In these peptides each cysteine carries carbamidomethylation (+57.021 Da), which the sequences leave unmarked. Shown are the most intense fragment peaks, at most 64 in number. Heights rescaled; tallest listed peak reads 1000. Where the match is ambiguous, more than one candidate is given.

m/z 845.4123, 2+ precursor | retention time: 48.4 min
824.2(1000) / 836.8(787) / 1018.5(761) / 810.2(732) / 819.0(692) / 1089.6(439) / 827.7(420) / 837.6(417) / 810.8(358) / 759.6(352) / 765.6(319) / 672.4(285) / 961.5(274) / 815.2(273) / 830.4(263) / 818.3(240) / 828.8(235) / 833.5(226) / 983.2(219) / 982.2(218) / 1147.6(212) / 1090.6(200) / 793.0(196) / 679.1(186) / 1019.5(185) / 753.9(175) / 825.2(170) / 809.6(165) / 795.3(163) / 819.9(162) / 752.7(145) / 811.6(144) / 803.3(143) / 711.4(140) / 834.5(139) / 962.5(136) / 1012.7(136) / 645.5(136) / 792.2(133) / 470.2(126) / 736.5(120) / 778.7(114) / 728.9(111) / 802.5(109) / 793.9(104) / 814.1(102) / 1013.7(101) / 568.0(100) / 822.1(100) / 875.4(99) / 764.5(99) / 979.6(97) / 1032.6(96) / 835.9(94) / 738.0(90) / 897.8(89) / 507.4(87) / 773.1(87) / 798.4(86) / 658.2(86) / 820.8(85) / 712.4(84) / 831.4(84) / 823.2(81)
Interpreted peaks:
ion	m/z
y6	711.4
y7	824.2
y8	961.5
y9	1032.6
y10	1089.6
y12++	645.5
y14++	759.6
b6	658.2
b9	979.6
b4-H2O	470.2
b11-NH3	1147.6
parent-H2O++	836.8
y6 M+1	712.4
y7 M+1	825.2
y8 M+1	962.5
y10 M+1	1090.6
Best match: (carb)-EVESIGAHLNAYSTR 80%
Measured neutral mass: 1688.810 Da

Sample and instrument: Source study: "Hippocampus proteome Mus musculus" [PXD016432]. Species sampled: Mus musculus. The protease used was trypsin. Mass spectrometer: Orbitrap Fusion ETD. Fragmentation method: CID. Fragment masses are of low resolution, good to about 0.5 m/z.